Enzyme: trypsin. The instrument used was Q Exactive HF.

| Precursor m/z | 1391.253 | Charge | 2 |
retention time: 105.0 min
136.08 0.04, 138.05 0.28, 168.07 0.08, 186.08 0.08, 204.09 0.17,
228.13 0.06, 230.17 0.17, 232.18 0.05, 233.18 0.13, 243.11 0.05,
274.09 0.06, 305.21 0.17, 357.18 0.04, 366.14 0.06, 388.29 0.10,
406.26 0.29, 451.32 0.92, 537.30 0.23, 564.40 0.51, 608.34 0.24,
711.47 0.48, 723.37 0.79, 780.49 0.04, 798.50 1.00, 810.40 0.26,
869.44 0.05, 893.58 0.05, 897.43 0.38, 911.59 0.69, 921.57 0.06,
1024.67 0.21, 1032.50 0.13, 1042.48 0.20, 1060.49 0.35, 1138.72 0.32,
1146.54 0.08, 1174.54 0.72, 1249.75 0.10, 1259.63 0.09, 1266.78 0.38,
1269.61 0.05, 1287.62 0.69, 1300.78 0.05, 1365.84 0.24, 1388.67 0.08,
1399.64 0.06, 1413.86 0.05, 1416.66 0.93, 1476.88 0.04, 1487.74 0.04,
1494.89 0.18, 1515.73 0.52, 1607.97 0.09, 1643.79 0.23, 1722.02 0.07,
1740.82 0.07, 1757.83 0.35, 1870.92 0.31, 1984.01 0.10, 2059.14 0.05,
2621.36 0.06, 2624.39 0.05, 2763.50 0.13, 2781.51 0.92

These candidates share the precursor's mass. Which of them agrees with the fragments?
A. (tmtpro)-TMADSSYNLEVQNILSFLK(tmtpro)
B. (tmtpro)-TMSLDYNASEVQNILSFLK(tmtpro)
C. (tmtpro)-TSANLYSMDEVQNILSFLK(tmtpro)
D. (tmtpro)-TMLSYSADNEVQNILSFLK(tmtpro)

Chosen: A ((tmtpro)-TMADSSYNLEVQNILSFLK(tmtpro)). Count the b and y ions that match: 28 for A, 19 for B, 18 for C and 19 for D.

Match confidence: 0.99
Assignments: imm Y (136.08), int(NL) (228.13), int(QN) (243.11), whole tag (305.21), int(NLE) (357.18), b1 (406.26), y1 (451.32), b2 (537.30), y2 (564.40), b3 (608.34), y3 (711.47), b4 (723.37), y4-H2O (780.49), y4 (798.50), b5 (810.40), a6 (869.44), y5-H2O (893.58), b6 (897.43), y5 (911.59), y6 (1024.67), a7 (1032.50), b7-H2O (1042.48), b7 (1060.49), y7 (1138.72), a8 (1146.54), b8 (1174.54), y8-NH3 (1249.75), a9 (1259.63), y8 (1266.78), b9-H2O (1269.61), b9 (1287.62), y9 (1365.84), a10 (1388.67), b10-NH3 (1399.64), b10 (1416.66), y10-H2O (1476.88), a11 (1487.74), y10 (1494.89), b11 (1515.73), y11 (1607.97), b12 (1643.79), y12 (1722.02), b13-NH3 (1740.82), b13 (1757.83), b14 (1870.92), b15 (1984.01), y15 (2059.14), p (2781.51)